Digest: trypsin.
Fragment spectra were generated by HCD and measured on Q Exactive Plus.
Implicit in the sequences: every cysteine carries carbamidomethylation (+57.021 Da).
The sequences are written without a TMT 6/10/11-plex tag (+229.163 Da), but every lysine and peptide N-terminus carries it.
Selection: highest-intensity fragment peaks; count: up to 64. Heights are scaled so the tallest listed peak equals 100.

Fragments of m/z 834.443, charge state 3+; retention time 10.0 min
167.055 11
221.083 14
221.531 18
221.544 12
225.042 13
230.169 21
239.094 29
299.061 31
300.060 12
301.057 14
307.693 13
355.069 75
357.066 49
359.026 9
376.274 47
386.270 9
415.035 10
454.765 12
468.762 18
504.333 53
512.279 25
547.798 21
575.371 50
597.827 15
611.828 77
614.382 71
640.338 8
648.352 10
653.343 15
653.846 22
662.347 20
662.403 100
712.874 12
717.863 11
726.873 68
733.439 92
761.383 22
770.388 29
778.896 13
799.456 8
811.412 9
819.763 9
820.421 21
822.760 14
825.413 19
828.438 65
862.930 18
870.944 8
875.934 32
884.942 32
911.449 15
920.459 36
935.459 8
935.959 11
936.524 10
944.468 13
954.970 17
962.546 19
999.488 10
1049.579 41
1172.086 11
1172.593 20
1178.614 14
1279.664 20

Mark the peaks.
230.17 (cleaved tag); 307.69 (b3 2+); 376.27 (y1); 386.27 (b1); 468.76 (b6 2+); 504.33 (y2); 512.28 (b7 2+); 547.80 (b8 2+); 575.37 (y3); 611.83 (b9 2+); 614.38 (b3); 640.34 (y10 2+); 653.34 (b10-H2O 2+); 653.85 (b10-H2O 2+ 13C); 662.35 (b10 2+); 662.40 (y4); 717.86 (b11-H2O 2+); 726.87 (b11 2+); 733.44 (y5); 761.38 (b12-H2O 2+); 770.39 (b12 2+); 799.46 (b5); 825.41 (b13-H2O 2+); 828.44 (p-H2O 3+); 875.93 (b14-H2O 2+); 884.94 (b14 2+); 911.45 (b15-H2O 2+); 920.46 (b15 2+); 935.46 (y16-H2O 2+); 935.96 (y16-NH3 2+); 936.52 (b6); 944.47 (y16 2+); 954.97 (b16-H2O 2+); 962.55 (y7); 999.49 (b17 2+); 1049.58 (y8); 1178.61 (y9); 1279.66 (y10)

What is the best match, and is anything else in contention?
1. RLDQGHSAQTESQTASAQK, 0.99